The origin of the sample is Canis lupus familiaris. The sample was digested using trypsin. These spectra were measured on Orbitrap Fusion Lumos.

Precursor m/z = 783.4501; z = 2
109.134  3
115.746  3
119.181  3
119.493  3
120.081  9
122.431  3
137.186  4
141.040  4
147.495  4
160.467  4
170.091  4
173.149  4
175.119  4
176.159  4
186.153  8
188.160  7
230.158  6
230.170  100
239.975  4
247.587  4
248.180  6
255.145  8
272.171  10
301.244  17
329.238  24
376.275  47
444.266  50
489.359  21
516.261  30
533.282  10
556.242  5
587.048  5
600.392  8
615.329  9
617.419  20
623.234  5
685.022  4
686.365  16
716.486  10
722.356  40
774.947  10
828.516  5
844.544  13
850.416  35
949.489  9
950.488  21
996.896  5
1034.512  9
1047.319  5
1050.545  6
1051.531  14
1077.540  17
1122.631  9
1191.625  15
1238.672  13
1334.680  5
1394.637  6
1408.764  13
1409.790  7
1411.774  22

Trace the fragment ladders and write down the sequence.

Precursor m/z = 783.4501, charge = 2+, neutral mass = 1564.886 Da.

Stepping through the y ions from the C-terminus, beginning from water plus a proton (19.018):
y1 376.275: +357.257 = K(+229.16)
y2 489.359: +113.084 = L/I
y3 617.419: +128.060 = Q
y4 716.486: +99.067 = V
y5 844.544: +128.058 = Q
y7 1122.631: +278.087 = a gap consistent with D + Y, or M + M(+15.99)
Step from the final y ion to the whole peptide (MH+): 443.26 = a gap consistent with D + V, after taking off the terminal +229.16

Reading from the N-terminal end, the b series starts at a proton (1.007):
b1 329.238: +328.231 = V with the terminal +229.16
b2 444.266: +115.028 = D
b4 722.356: +278.090 = a gap consistent with D + Y, or F + M, or M + M(+15.99)
b5 850.416: +128.060 = Q
b6 949.489: +99.073 = V
b7 1077.540: +128.051 = Q
Delta mass, final b ion to full peptide (MH+ minus water): 470.34 = a gap consistent with K(+229.16) + L/I

These steps get as far as (+229.16)-VD<278.090>QVQLK(+229.16), leaving the gaps open. Leu and Ile weigh the same, so both are written L.

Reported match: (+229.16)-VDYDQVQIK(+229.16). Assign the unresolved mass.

278.090: YD, 278.090 by calculation
The whole peptide comes to 1564.887 Da, against 1564.886 measured.

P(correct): 0.99
Peaks accounted for:
whole tag: 230.170
a1: 301.244
b1: 329.238
y1: 376.275
b2: 444.266
y2: 489.359
y3-NH3: 600.392
y3: 617.419
y4: 716.486
b4: 722.356
y5: 844.544
b5: 850.416
b6: 949.489
b7: 1077.540
y7: 1122.631